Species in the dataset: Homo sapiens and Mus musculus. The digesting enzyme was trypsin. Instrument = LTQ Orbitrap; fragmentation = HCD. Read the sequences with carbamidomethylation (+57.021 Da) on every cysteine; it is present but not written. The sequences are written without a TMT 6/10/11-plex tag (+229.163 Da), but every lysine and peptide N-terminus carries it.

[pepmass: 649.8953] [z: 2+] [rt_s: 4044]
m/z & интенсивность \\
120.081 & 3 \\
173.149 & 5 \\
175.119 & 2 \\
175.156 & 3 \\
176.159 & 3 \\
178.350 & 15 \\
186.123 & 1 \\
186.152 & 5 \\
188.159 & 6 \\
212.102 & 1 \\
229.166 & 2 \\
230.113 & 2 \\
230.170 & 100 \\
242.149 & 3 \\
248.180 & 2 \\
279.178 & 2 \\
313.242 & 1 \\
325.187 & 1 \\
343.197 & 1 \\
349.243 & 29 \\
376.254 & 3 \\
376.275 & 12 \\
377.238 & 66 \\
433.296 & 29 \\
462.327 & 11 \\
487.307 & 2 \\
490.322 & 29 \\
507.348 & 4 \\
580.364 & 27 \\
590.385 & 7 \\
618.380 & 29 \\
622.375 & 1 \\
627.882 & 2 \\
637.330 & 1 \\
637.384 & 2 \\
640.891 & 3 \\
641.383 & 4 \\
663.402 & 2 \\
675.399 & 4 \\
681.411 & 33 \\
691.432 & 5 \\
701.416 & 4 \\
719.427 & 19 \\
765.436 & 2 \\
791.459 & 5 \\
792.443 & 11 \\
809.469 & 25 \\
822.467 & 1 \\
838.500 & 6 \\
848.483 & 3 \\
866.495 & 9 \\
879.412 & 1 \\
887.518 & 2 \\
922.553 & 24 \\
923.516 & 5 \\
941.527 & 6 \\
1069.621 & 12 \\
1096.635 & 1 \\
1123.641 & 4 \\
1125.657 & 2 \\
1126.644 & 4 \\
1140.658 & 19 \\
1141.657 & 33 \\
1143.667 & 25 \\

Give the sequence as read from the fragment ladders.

The precursor at m/z 649.8953 with charge 2+ has a neutral mass of 1297.776 Da.

The y series is read from the C-terminus and starts from water plus a proton (19.018):
y1 376.275: +357.257 = K(+229.16)
y2 433.296: +57.021 = G
y3 580.364: +147.068 = F
y4 681.411: +101.047 = T
y5 809.469: +128.058 = Q
y6 922.553: +113.084 = L/I
Between the last y ion and the whole peptide (MH+): 376.23 = F with the terminal +229.16

b ions in order from the N-terminus, measured from a proton (1.007):
b1 377.238: +376.231 = F with the terminal +229.16
b2 490.322: +113.084 = L/I
b3 618.380: +128.058 = Q
b4 719.427: +101.047 = T
b5 866.495: +147.068 = F
b6 923.516: +57.021 = G
What is left from the last b ion to MH+ less water: 357.26 = K(+229.16)

The peptide in the match is FIQTFGK, at 1297.780 Da by calculation. Telling L from I takes more than these masses.

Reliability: firm
What each peak is: 120.081 = immonium F; 212.102 = int QT-H2O; 230.113 = int QT; 230.170 = tag ion; 242.149 = int IQ; 325.187 = int IQT-H2O; 343.197 = int IQT; 349.243 = a_1; 376.275 = y_1; 377.238 = b_1; 433.296 = y_2; 462.327 = a_2; 490.322 = b_2; 580.364 = y_3; 590.385 = a_3; 618.380 = b_3; 640.891 = prec-H2O^2+; 641.383 = prec-NH3^2+; 663.402 = y_4-H2O; 681.411 = y_4; 691.432 = a_4; 701.416 = b_4-H2O; 719.427 = b_4; 791.459 = y_5-H2O; 792.443 = y_5-NH3; 809.469 = y_5; 838.500 = a_5; 848.483 = b_5-H2O; 866.495 = b_5; 922.553 = y_6; 923.516 = b_6